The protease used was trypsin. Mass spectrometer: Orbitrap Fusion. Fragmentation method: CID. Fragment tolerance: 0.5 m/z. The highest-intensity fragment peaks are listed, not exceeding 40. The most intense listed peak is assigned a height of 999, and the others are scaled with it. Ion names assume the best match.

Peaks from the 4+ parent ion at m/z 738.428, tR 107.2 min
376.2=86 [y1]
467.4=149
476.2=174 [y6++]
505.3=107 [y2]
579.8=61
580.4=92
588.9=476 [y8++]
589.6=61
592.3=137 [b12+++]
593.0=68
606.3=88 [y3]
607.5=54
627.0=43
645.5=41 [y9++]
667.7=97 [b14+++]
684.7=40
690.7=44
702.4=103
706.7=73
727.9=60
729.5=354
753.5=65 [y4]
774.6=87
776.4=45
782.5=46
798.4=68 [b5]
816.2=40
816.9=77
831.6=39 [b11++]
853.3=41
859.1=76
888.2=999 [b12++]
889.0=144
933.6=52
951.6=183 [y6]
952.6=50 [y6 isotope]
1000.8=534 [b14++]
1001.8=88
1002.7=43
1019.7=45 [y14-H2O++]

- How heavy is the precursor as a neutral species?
  2949.683 Da, i.e. (m/z − 1.00728) × 4.

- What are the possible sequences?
  (tmt)-HMNSVPQK(tmt)PALIPQPTFTEK(tmt) 99%